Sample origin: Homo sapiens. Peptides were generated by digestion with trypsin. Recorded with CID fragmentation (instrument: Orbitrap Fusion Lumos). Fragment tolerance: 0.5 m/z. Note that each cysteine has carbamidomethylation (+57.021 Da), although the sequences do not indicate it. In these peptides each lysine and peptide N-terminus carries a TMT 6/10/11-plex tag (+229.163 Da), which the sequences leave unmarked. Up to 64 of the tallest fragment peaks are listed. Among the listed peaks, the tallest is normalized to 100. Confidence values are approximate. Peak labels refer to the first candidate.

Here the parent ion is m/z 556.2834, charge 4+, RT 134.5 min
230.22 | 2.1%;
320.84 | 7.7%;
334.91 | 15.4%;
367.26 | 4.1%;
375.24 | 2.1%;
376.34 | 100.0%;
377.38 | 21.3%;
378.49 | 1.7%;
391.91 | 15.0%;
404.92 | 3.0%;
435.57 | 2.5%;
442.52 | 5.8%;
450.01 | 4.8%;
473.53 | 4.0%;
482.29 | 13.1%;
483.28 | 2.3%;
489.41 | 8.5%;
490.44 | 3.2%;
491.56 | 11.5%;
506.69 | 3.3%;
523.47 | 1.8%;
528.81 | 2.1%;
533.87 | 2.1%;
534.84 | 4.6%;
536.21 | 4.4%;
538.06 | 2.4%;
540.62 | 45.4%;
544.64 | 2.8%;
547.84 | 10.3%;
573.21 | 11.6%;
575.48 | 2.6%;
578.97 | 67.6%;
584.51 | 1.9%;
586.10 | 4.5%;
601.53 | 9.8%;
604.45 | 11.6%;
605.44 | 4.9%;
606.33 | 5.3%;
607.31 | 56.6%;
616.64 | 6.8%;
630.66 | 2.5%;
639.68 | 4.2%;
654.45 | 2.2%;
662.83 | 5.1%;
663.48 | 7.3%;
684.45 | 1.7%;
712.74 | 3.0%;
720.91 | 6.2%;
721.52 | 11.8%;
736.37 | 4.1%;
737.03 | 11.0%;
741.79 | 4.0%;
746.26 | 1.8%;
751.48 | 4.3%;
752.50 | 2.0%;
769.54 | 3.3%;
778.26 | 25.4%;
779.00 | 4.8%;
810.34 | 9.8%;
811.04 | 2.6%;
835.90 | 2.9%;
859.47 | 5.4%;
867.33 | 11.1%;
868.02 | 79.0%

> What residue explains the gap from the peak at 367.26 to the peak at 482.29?
The two peaks differ by 115.03; this matches aspartate (D), residue mass 115.03.

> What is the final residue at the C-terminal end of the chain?
That is lysine (K).

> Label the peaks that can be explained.
334.91 b3++ | 367.26 b1+ | 376.34 y1+ | 377.38 y1+ M+1 | 391.91 b4++ | 482.29 b2+ | 483.28 b2+ M+1 | 489.41 y2+ | 490.44 y2+ M+1 | 491.56 b9+++ | 540.62 b10+++ | 578.97 b11+++ | 604.45 y3+ | 605.44 y3+ M+1 | 606.33 b7++ | 662.83 b8++ | 720.91 y9++ | 736.37 b9++ | 751.48 y4+ | 752.50 y4+ M+1 | 778.26 y10++ | 810.34 b10++ | 867.33 b11++

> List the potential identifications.
HDWNYEHLFM[Oxidation]DIK (0.99)

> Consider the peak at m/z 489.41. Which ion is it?
The signal at m/z 489.41 is annotated y2+: the last 2 residues (IK), charge 1+.